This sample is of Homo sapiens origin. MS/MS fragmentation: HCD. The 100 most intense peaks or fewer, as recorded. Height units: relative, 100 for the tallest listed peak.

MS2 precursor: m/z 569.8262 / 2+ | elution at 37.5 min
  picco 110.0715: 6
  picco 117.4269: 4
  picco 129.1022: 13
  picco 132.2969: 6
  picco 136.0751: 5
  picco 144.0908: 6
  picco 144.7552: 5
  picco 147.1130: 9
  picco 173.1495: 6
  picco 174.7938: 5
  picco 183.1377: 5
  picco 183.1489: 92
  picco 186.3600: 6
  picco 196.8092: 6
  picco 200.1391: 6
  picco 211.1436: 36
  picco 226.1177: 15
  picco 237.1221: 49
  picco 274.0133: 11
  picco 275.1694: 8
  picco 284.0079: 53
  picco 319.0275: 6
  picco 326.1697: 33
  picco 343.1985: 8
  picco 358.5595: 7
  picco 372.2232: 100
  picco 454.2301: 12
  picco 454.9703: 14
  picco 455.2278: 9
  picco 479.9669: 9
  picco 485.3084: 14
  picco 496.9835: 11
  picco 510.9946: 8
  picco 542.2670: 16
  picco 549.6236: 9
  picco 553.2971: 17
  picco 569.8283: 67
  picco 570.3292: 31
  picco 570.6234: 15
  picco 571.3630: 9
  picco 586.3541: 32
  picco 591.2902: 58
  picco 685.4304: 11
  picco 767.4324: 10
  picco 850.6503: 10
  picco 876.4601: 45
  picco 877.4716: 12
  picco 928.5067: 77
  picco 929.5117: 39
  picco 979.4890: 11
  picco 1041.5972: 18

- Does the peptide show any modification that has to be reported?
  No, there is none to report.

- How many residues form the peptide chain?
  10 amino acid residues.

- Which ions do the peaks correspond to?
  372.2232 -> y3 | 183.1489 -> a2 | 928.5067 -> y8 | 569.8283 -> precursor²⁺ | 929.5117 -> y8 M+1 | 211.1436 -> b2 | 326.1697 -> b3 | 586.3541 -> y5 | 570.3292 -> precursor²⁺ M+1 | 1041.5972 -> y9 | 553.2971 -> b5 | 226.1177 -> int(PQ) | 485.3084 -> y4 | 129.1022 -> y1-H2O | 454.2301 -> b4 | 685.4304 -> y6 | 767.4324 -> b7 | 147.1130 -> y1 | 275.1694 -> y2

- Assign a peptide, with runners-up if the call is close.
  PLDQVTLPQK (0.99)

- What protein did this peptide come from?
  Arylsulfatase I (ARSI, Q5FYB1), residues 125 to 134.

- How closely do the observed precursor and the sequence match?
  Expected m/z 569.8270; deviation -1.3 ppm.

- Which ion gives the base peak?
  m/z 372.2232 is due to y3, that is, the last 3 residues (PQK), charge 1+.

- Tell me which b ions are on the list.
  b2, b3, b4, b5 and b7.